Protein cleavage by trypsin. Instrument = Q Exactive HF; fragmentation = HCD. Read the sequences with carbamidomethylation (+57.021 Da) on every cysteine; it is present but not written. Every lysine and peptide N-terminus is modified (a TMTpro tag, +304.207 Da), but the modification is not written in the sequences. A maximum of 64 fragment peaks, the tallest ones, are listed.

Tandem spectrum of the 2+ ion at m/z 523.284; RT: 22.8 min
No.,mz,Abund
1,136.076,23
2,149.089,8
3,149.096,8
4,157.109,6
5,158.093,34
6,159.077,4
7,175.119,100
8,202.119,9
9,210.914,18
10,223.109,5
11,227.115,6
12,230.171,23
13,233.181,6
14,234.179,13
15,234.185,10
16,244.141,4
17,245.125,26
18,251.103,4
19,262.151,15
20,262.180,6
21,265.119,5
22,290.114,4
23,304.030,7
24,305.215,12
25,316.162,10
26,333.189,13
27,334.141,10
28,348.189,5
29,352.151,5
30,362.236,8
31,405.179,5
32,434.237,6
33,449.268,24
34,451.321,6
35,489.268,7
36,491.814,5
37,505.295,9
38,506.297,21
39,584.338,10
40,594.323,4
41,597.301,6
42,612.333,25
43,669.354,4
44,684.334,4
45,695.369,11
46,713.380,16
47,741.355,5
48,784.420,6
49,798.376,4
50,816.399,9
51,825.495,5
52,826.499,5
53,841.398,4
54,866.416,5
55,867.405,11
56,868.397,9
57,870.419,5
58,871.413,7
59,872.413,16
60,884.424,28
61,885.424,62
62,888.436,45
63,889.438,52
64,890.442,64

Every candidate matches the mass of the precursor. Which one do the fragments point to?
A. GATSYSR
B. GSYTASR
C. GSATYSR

GSYTASR (B). Compare the matched b and y ions: 5 for A, 11 for B and 7 for C.

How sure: 0.99
Fragment ions:
136.076: imm(Y)
157.109: y1-H2O
158.093: y1-NH3
175.119: y1
244.141: y2-H2O
245.125: y2-NH3
262.151: y2
305.215: intact tag
316.162: y3-NH3
333.189: y3
334.141: SYT-H2O internal
352.151: SYT internal
362.236: b1
434.237: y4
449.268: b2
584.338: a3
594.323: b3-H2O
597.301: y5
612.333: b3
684.334: y6
695.369: b4-H2O
713.380: b4
784.420: b5